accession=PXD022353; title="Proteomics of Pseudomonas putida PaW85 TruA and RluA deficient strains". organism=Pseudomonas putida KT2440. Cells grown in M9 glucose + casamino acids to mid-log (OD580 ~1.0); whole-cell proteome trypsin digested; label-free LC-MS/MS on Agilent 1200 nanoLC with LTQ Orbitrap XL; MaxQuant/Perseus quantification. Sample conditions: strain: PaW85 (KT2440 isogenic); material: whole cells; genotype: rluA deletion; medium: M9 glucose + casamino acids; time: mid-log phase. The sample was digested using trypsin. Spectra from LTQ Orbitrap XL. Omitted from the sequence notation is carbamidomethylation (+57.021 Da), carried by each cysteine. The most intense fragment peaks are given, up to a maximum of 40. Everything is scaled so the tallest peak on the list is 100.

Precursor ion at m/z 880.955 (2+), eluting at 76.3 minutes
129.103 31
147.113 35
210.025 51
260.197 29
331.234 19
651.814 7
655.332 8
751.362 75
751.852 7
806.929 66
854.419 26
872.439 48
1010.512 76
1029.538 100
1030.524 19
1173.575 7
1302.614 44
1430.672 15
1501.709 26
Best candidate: RGQNAQAQGVYEQALK (0.99)
Modified residues: none; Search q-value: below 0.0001; Protein's organism: Pseudomonas putida; Stretches of unproven order: R1-Q6, A7-Q8, G9-V10
Labelled peaks: y1-18 129.10 | y1 147.11 | y2 260.20 | y3 331.23 | b12^2 651.81 | b6 655.33 | b14^2 751.36 | b8 854.42 | precursor-17^2 872.44 | b10 1010.51 | b11 1173.58 | b12 1302.61 | b13 1430.67 | b14 1501.71